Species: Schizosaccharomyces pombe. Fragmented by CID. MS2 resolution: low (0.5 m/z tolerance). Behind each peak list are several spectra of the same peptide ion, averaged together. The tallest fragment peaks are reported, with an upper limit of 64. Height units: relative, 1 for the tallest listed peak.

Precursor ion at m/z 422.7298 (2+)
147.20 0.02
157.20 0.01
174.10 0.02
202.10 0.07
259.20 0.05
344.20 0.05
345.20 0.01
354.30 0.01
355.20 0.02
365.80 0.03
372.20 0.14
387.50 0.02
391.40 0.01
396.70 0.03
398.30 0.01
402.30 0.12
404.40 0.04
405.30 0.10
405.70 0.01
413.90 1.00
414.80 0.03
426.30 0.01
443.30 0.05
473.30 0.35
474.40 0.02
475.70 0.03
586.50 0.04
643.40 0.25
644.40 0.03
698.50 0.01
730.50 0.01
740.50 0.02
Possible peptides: {"NSGIAGPTK": "99%"}
Modifications: none
Theoretical neutral mass: 843.4450 Da
Share of listed intensity explained: 85%
From protein: Probable acetylornithine aminotransferase, mitochondrial (arg1, O74548)
Protein positions: 130-138
Fragment matches:
147.20 0.02 y1
157.20 0.01 unknown
174.10 0.02 a2
202.10 0.07 b2
259.20 0.05 b3
344.20 0.05 a4
345.20 0.01 unknown
354.30 0.01 unknown
355.20 0.02 unknown
365.80 0.03 y8 2+
372.20 0.14 b4
387.50 0.02 unknown
391.40 0.01 unknown
396.70 0.03 unknown
398.30 0.01 unknown
402.30 0.12 y4
404.40 0.04 unknown
405.30 0.10 unknown
405.70 0.01 unknown
413.90 1.00 precursor-H2O 2+
414.80 0.03 unknown
426.30 0.01 unknown
443.30 0.05 b5
473.30 0.35 y5
474.40 0.02 y5 13C
475.70 0.03 unknown
586.50 0.04 y6
643.40 0.25 y7
644.40 0.03 y7 13C
698.50 0.01 unknown
730.50 0.01 unknown
740.50 0.02 unknown